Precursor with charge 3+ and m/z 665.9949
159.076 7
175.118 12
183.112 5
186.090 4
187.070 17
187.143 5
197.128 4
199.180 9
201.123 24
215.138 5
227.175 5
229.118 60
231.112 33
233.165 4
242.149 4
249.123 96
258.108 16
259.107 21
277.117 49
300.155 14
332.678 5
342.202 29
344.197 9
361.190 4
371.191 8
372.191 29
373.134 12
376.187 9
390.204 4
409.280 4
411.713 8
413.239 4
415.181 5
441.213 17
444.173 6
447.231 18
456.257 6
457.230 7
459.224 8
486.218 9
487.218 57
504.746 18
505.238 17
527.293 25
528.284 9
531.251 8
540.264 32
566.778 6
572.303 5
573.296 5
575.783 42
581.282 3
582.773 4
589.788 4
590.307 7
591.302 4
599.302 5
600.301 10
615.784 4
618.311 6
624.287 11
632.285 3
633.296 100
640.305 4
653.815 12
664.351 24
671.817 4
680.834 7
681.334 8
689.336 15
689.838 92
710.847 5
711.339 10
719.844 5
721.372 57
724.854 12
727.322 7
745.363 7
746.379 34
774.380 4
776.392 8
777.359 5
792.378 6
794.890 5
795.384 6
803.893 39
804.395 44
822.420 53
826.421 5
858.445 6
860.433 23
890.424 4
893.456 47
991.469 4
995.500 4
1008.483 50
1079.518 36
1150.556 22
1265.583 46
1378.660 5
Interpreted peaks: 159.076 (internal-TG), 175.118 (y(1)), 187.070 (internal-DA), 199.180 (internal-LI-CO), 201.123 (internal-LD-CO), 227.175 (internal-LI), 229.118 (internal-LD), 249.123 (a(2)), 258.108 (internal-DAA), 259.107 (b(2)-H2O), 277.117 (b(2)), 300.155 (internal-IDA), 332.678 (y(6)^2), 342.202 (internal-LDL), 361.190 (y(7)^2), 371.191 (internal-IDAA), 372.191 (b(3)-H2O), 373.134 (internal-DAAD), 376.187 (internal-FLD), 390.204 (b(3)), 411.713 (y(8)^2), 413.239 (internal-LIDA), 447.231 (y(9)^2), 456.257 (y(4)), 457.230 (internal-DLID), 487.218 (b(4)-H2O), 504.746 (y(10)^2), 527.293 (y(5)), 540.264 (y(11)^2), 566.778 (y(12)-H2O^2), 575.783 (y(12)^2), 600.301 (b(5)-H2O), 618.311 (b(5)), 624.287 (y(13)-H2O^2), 633.296 (y(13)^2), 664.351 (y(6)), 680.834 (y(14)-H2O^2), 681.334 (y(14)-H2O^2 isotope), 689.838 (y(14)^2), 721.372 (y(7)), 746.379 (y(15)^2), 794.890 (y(16)-H2O^2), 795.384 (y(16)-NH3^2), 803.893 (y(16)^2), 804.395 (y(16)^2 isotope), 822.420 (y(8)), 860.433 (y(17)^2), 893.456 (y(9)), 1008.483 (y(10)), 1079.518 (y(11)), 1150.556 (y(12)), 1265.583 (y(13)), 1378.660 (y(14))
ID: EFLDLIDAADATGHAD[Dehydrated]IAR [85%]
Backbone bonds with an ion: 15 of 18 | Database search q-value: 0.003

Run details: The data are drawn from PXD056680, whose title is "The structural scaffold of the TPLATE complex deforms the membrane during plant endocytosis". Source organism: Arabidopsis thaliana. The protease here was trypsin.